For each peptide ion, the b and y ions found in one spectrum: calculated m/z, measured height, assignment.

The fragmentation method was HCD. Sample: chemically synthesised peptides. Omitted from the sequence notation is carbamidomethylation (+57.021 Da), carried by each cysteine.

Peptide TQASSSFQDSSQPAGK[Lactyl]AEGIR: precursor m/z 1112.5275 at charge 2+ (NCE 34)
```text
175.119 / 17.4 (y1)
230.114 / 29.2 (b2)
301.151 / 11.7 (b3)
345.224 / 13.5 (y3)
388.183 / 5.5 (b4)
474.267 / 4.5 (y4)
545.304 / 13.1 (y5)
745.420 / 5.6 (y6)
802.442 / 19.3 (y7)
970.532 / 100.0 (y9)
1098.590 / 9.4 (y10)
1185.622 / 12.1 (y11)
1272.654 / 31.5 (y12)
1387.681 / 23.5 (y13)
1515.740 / 15.7 (y14)
1662.808 / 13.2 (y15)
1749.840 / 7.1 (y16)
1836.872 / 6.7 (y17)
```

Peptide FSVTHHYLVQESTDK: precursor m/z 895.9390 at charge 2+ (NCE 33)
```text
147.113 / 61.1 (y1)
235.108 / 24.4 (b2)
262.140 / 53.5 (y2)
363.187 / 29.9 (y3)
450.219 / 68.5 (y4)
572.283 / 30.7 (b5)
579.262 / 28.3 (y5)
610.301 / 26.0 (y10^2+)
671.333 / 12.5 (b11^2+)
678.831 / 26.1 (y11^2+)
707.321 / 33.9 (y6)
709.342 / 44.5 (b6)
729.355 / 9.4 (y12^2+)
778.889 / 12.6 (y13^2+)
806.389 / 39.1 (y7)
822.405 / 14.8 (y14^2+)
822.886 / 24.1 (b14^2+)
872.405 / 43.6 (b7)
919.473 / 46.7 (y8)
985.489 / 40.2 (b8)
1082.536 / 92.3 (y9)
1084.557 / 60.8 (b9)
1212.616 / 15.6 (b10)
1219.595 / 100.0 (y10)
1341.659 / 15.0 (b11)
1356.654 / 27.6 (y11)
1457.702 / 15.6 (y12)
```

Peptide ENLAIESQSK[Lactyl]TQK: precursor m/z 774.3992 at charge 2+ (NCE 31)
```text
147.113 / 100.0 (y1)
244.093 / 16.7 (b2)
275.171 / 19.2 (y2)
357.177 / 5.9 (b3)
376.219 / 10.1 (y3)
428.214 / 29.8 (b4)
576.335 / 3.6 (y4)
586.793 / 3.3 (b10^2+)
663.367 / 16.1 (y5)
670.341 / 7.3 (b6)
701.346 / 2.7 (b12^2+)
791.426 / 0.9 (y6)
878.458 / 5.2 (y7)
885.431 / 0.8 (b8)
1007.500 / 31.3 (y8)
1120.584 / 19.0 (y9)
1172.579 / 28.8 (b10)
1191.622 / 16.5 (y10)
```

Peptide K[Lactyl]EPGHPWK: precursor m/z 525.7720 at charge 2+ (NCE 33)
```text
147.113 / 13.9 (y1)
284.156 / 3.2 (y4^2+)
330.166 / 26.9 (b2)
333.192 / 8.9 (y2)
361.193 / 10.6 (y6^2+)
430.245 / 57.7 (y3)
567.304 / 5.2 (y4)
621.299 / 7.4 (b5)
624.325 / 5.1 (y5)
721.378 / 100.0 (y6)
850.421 / 4.7 (y7)
```

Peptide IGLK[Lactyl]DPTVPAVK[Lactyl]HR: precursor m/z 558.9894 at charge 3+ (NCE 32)
```text
171.113 / 22.5 (b2)
175.119 / 40.0 (y1)
256.651 / 2.0 (y3^2+)
284.197 / 6.0 (b3)
306.185 / 1.6 (y4^2+)
312.178 / 11.6 (y2)
341.703 / 2.2 (y5^2+)
390.230 / 78.5 (y6^2+)
399.224 / 1.7 (b7^2+)
439.764 / 1.3 (y7^2+)
484.313 / 9.0 (b4)
497.284 / 0.3 (b9^2+)
512.294 / 13.4 (y3)
532.803 / 1.4 (b10^2+)
538.814 / 7.5 (y9^2+)
596.328 / 2.2 (y10^2+)
599.340 / 14.1 (b5)
611.362 / 23.9 (y4)
682.395 / 35.2 (b12^2+)
682.399 / 35.2 (y5)
779.452 / 100.0 (y6)
797.440 / 11.4 (b7)
878.521 / 4.6 (y7)
896.509 / 9.5 (b8)
979.568 / 2.6 (y8)
1076.621 / 2.4 (y9)
1191.648 / 4.0 (y10)
1391.764 / 0.5 (y11)
```

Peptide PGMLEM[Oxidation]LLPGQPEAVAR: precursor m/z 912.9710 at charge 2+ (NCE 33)
```text
155.081 / 8.8 (b2)
175.119 / 7.2 (y1)
246.156 / 2.2 (y2)
286.122 / 15.3 (b3)
345.224 / 1.3 (y3)
399.206 / 5.9 (b4)
416.262 / 4.9 (y4)
519.291 / 1.2 (y10^2+)
528.249 / 7.3 (b5)
642.357 / 11.3 (y6)
675.284 / 6.1 (b6)
770.414 / 1.2 (y14^2+)
770.416 / 1.2 (y7)
788.368 / 9.9 (b7)
827.437 / 4.4 (y8)
901.452 / 6.3 (b8)
924.490 / 100.0 (y9)
1037.574 / 21.0 (y10)
1150.658 / 11.8 (y11)
1297.693 / 4.5 (y12)
1426.736 / 4.1 (y13)
1539.820 / 1.3 (y14)
```

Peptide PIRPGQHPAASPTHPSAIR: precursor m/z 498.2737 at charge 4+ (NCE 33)
```text
175.119 / 12.3 (y1)
272.166 / 30.3 (y5^2+)
340.696 / 7.9 (y6^2+)
359.240 / 6.6 (y3)
367.245 / 8.5 (b3)
393.722 / 9.1 (b7^2+)
402.219 / 10.1 (y12^3+)
439.746 / 14.4 (y8^2+)
446.272 / 24.4 (y4)
477.767 / 12.9 (b9^2+)
483.257 / 4.8 (b14^3+)
483.262 / 4.8 (y9^2+)
513.286 / 10.7 (b10^2+)
518.780 / 9.5 (y10^2+)
543.325 / 100.0 (y5)
554.299 / 15.4 (y11^2+)
556.802 / 16.1 (b11^2+)
602.825 / 15.4 (y12^2+)
649.378 / 32.0 (b6)
655.852 / 9.2 (b13^2+)
786.437 / 36.8 (b7)
878.484 / 9.9 (y8)
```

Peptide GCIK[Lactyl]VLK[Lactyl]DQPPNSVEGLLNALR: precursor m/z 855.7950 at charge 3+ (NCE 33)
```text
175.119 / 13.5 (y1)
288.203 / 7.1 (y2)
331.143 / 1.6 (b3)
359.240 / 4.6 (y3)
473.283 / 10.6 (y4)
531.260 / 2.6 (b4)
586.367 / 13.9 (y5)
630.328 / 1.6 (b5)
641.859 / 7.9 (y12^2+)
690.386 / 100.0 (y13^2+)
699.451 / 3.2 (y6)
756.473 / 33.1 (y7)
885.515 / 43.6 (y8)
943.528 / 21.1 (b7)
984.584 / 13.5 (y9)
1071.616 / 14.8 (y10)
1185.659 / 9.2 (y11)
1282.711 / 34.2 (y12)
1379.764 / 27.7 (y13)
1507.823 / 1.4 (y14)
1622.850 / 2.8 (y15)
1680.863 / 2.8 (b14)
```